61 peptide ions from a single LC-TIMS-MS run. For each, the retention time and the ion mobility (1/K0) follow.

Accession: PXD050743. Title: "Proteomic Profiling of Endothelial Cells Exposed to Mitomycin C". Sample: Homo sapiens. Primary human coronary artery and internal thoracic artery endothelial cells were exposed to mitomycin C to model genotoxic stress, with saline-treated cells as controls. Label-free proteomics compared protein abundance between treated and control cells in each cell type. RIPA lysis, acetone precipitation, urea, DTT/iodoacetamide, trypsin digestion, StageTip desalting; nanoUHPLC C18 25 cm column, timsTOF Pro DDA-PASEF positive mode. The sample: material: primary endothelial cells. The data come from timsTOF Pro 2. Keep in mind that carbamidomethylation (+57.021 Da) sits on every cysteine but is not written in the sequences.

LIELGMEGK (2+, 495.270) RT 27.7 min; 1/K0 = 0.832
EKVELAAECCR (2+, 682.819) RT 11.4 min; 1/K0 = 0.974
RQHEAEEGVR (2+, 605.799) RT 2.7 min; 1/K0 = 0.886
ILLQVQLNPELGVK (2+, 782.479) RT 52.0 min; 1/K0 = 1.109
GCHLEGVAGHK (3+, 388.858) RT 6.9 min; 1/K0 = 0.706
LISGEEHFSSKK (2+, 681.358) RT 9.4 min; 1/K0 = 1.017
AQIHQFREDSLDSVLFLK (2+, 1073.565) RT 46.5 min; 1/K0 = 1.255
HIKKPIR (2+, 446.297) RT 4.3 min; 1/K0 = 0.795
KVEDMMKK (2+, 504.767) RT 7.4 min; 1/K0 = 0.853
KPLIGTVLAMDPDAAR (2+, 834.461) RT 42.3 min; 1/K0 = 1.101
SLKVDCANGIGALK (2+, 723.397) RT 23.4 min; 1/K0 = 1.025
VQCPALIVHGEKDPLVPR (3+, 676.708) RT 30.4 min; 1/K0 = 0.969
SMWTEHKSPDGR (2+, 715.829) RT 9.4 min; 1/K0 = 0.986
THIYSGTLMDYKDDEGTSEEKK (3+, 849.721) RT 18.5 min; 1/K0 = 1.038
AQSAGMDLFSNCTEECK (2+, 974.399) RT 29.9 min; 1/K0 = 1.151
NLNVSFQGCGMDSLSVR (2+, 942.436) RT 42.2 min; 1/K0 = 1.146
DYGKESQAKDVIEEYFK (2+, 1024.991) RT 38.0 min; 1/K0 = 1.172
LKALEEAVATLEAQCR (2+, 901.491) RT 46.4 min; 1/K0 = 1.138
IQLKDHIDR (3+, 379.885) RT 10.8 min; 1/K0 = 0.726
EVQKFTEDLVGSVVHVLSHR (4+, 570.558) RT 57.3 min; 1/K0 = 0.824
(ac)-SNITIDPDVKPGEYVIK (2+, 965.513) RT 43.6 min; 1/K0 = 1.224
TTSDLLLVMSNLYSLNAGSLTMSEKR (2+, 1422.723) RT 61.7 min; 1/K0 = 1.500
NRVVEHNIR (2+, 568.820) RT 6.3 min; 1/K0 = 0.891
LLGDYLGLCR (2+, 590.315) RT 42.0 min; 1/K0 = 0.908
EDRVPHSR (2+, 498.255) RT 5.4 min; 1/K0 = 0.844
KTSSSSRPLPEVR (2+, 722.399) RT 9.5 min; 1/K0 = 1.022
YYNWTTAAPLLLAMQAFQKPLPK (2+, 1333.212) RT 62.8 min; 1/K0 = 1.534
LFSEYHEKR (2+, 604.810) RT 9.3 min; 1/K0 = 0.961
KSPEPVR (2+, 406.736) RT 5.7 min; 1/K0 = 0.761
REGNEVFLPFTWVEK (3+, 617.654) RT 55.9 min; 1/K0 = 0.795
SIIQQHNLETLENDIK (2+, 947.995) RT 36.5 min; 1/K0 = 1.161
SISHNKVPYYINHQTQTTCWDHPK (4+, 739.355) RT 17.8 min; 1/K0 = 0.971
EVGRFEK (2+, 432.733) RT 7.5 min; 1/K0 = 0.784
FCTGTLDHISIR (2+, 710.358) RT 30.2 min; 1/K0 = 1.035
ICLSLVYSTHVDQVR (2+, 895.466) RT 38.9 min; 1/K0 = 1.170
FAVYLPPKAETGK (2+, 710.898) RT 27.8 min; 1/K0 = 1.071
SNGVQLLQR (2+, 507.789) RT 19.3 min; 1/K0 = 0.846
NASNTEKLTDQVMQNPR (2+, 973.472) RT 18.3 min; 1/K0 = 1.211
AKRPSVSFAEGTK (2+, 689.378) RT 10.5 min; 1/K0 = 0.995
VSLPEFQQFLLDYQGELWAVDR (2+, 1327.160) RT 63.2 min; 1/K0 = 1.375
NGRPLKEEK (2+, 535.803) RT 0.4 min; 1/K0 = 0.851
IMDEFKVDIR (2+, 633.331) RT 33.8 min; 1/K0 = 0.962
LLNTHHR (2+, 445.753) RT 5.4 min; 1/K0 = 0.809
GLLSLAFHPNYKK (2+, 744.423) RT 34.7 min; 1/K0 = 1.102
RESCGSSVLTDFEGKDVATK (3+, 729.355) RT 24.3 min; 1/K0 = 1.000
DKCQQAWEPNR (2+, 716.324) RT 10.4 min; 1/K0 = 0.959
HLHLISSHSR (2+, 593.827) RT 7.9 min; 1/K0 = 0.947
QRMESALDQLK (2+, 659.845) RT 19.4 min; 1/K0 = 0.985
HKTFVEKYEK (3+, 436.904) RT 7.3 min; 1/K0 = 0.786
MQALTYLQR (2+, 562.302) RT 27.9 min; 1/K0 = 0.906
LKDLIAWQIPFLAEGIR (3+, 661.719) RT 61.5 min; 1/K0 = 0.910
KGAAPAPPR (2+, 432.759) RT 6.5 min; 1/K0 = 0.795
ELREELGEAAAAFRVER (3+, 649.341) RT 38.6 min; 1/K0 = 0.950
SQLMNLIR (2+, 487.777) RT 34.4 min; 1/K0 = 0.842
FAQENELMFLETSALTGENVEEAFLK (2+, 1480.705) RT 62.4 min; 1/K0 = 1.450
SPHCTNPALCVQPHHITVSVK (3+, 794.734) RT 21.2 min; 1/K0 = 0.968
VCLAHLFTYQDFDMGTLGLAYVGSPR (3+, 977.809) RT 60.8 min; 1/K0 = 1.221
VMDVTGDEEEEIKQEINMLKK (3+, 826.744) RT 45.7 min; 1/K0 = 1.064
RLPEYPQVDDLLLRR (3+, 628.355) RT 42.5 min; 1/K0 = 0.898
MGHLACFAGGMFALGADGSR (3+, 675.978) RT 48.0 min; 1/K0 = 0.980
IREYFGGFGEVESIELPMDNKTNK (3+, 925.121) RT 49.8 min; 1/K0 = 1.073